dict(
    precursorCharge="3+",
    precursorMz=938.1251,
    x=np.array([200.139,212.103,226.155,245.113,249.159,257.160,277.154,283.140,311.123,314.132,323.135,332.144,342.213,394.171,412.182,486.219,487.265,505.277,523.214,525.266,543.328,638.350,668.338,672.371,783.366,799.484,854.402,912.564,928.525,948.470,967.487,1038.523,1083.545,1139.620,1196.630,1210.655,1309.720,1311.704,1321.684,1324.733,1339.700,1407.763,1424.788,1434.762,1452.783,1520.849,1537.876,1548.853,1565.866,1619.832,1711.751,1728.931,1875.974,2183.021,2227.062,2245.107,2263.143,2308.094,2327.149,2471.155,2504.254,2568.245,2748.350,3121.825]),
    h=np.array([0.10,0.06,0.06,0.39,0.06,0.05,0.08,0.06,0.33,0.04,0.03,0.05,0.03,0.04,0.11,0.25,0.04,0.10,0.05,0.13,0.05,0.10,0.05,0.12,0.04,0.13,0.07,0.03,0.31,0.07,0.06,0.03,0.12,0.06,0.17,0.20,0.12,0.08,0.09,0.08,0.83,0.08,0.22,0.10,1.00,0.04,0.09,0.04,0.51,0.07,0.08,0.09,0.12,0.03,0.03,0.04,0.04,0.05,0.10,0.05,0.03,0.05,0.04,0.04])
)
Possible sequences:
1. AAAKYYDAIAC[Carbamidomethyl]LKNLQM[Oxidation]KEQPGSPE, probable
Mods: carbamidomethylation on C11 and oxidation on M17 | Elemental formula: C122H194N32O40S2 | Monoisotopic mass: 2811.3572 Da | Share of listed intensity explained: 19% | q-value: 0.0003 | Protein's organism: Homo sapiens | Measured neutral mass: 2811.353 Da
Fragment ions:
245.113	y2
314.132	y3-H2O
332.144	y3
342.213	b4
486.219	y5
487.265	b5-H2O
505.277	b5
668.338	b6
783.366	b7
854.402	b8
967.487	b9
1038.523	b10
2263.143	b20-CH4SO
2308.094	y20
2327.149	b20
2471.155	y21
2504.254	b23-CH4SO
2568.245	b23

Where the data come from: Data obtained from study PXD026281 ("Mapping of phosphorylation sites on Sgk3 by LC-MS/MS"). This one is from Homo sapiens. The study maps phosphorylation sites on recombinant human Sgk3 kinase purified from two expression hosts, insect Sf9 cells and human HEK 293T cells, to check stimulation loop, turn motif and hydrophobic motif phosphorylation. Each purified protein was digested with GluC and analysed by LC-MS/MS. Sample conditions: strain: HEK 293T cells (expression host); material: purified recombinant Sgk3 protein; extract: GluC digest. Protein cleavage by Glu-C. Analysis was carried out on Q Exactive. The peak lists were processed by MaxQuant, which moves fragments of known charge to their 1+ m/z.